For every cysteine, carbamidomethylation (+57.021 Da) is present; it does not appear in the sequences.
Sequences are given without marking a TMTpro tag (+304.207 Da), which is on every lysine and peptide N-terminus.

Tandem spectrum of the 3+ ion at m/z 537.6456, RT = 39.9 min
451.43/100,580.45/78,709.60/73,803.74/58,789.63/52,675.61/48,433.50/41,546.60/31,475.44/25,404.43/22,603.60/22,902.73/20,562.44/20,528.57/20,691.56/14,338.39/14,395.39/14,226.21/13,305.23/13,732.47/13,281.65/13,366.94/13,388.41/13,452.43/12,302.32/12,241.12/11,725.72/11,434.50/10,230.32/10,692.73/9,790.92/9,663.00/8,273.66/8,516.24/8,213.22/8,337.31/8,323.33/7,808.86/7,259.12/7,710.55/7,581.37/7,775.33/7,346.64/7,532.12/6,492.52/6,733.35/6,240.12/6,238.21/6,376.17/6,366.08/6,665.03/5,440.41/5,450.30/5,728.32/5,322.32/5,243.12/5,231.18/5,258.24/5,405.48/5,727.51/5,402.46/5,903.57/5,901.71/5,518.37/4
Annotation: y1 +K = 451.43; y2 +E = 580.45; y3 +E = 709.60; y5++ +GL = 440.41; b1 +V = 404.43; b2 +A = 475.44; b3 +Q = 603.60; b4 +E = 732.47; b4++ = 366.94; b5 +G = 789.63; b5++ = 395.39; b6 +L = 902.73; y1-H2O = 433.50; y2-H2O = 562.44; y3-H2O = 691.56; b1 isotope = 405.48; y1-H2O isotope = 434.50; y1 isotope = 452.43; y2 isotope = 581.37; y3 isotope = 710.55; b4 isotope = 733.35; b6 isotope = 903.57
Possible peptides:
* VAQEGLEEK (prob. 99%)
Modified residues: only the fixed ones | Monoisotopic mass: 1609.9172 Da | Matched intensity: 56% | Backbone bonds with an ion: 8 of 8 | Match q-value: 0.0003 | From protein: Nesprin-1 (Syne1, Q6ZWR6) | Location: 945-953 | Taxon: Mus musculus | Observed mass: 1609.915 Da | Residues whose order the peaks leave open: none

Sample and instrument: Organism(s): Mus musculus. The proteins were cleaved with trypsin. The measurements used Orbitrap Eclipse as the mass spectrometer and HCD for fragmentation. Fragment m/z values are accurate only to about 0.5.